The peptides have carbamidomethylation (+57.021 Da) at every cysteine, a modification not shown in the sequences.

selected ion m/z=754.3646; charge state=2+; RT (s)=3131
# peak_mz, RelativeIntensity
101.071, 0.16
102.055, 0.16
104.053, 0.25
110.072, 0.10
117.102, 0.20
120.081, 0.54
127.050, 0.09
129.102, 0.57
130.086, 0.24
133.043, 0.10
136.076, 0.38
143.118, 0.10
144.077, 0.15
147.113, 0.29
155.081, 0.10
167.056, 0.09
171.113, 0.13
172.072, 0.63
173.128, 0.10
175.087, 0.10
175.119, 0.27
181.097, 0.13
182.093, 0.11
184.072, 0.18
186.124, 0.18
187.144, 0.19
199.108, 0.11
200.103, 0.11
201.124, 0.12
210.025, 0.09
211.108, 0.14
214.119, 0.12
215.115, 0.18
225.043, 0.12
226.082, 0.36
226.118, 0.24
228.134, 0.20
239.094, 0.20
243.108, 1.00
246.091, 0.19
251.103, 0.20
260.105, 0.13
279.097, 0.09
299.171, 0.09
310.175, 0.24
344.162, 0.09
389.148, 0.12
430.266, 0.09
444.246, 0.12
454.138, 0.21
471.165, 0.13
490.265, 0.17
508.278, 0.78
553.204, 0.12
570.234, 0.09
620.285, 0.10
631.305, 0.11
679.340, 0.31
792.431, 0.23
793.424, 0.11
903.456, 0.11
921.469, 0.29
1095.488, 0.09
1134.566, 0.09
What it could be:
  NGAMNVEIGNPTYK - almost certain, 99%
Formula: C64H102N18O22S
Monoisotopic mass: 1506.7137 Da
Error: +0.6 ppm
Species: Homo sapiens
Precursor neutral mass: 1506.715 Da
Stretches of unproven order: N1-G2, N5-V6, G9-N10, P11-T12
Ion assignments: y(1) +K = 147.113; y(2) +Y = 310.175; y(4) +PT = 508.278; y(6) +GN = 679.340; y(7) +I = 792.431; y(8) +E = 921.469; y(10) +NV = 1134.566; b(2) +NG = 172.072; b(3) +A = 243.108; y(1)-18 = 129.102; y(1)-17 = 130.086; y(4)-18 = 490.265; y(8)-18 = 903.456; b(3)-17 = 226.082; b(5)-17 = 471.165; b(6)-17 = 570.234; a(2) = 144.077; a(3) = 215.115; int. IG-28 = 143.118; int. IG = 171.113; int. PT-18 = 181.097; int. NV-28 = 186.124; int. PT = 199.108; int. NV = 214.119; int. MN = 246.091; int. GAM = 260.105; imm. E = 102.055; imm. M = 104.053; imm. Y = 136.076

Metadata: The origin of the sample is Homo sapiens. The sample: material: primary macrophages; treatment: uninfected; time: 6 h; extract: phosphopeptide enrichment (iron affinity); method: Q Exactive positive DDA top10 HCD, 110 min gradient. Fragmentation = HCD.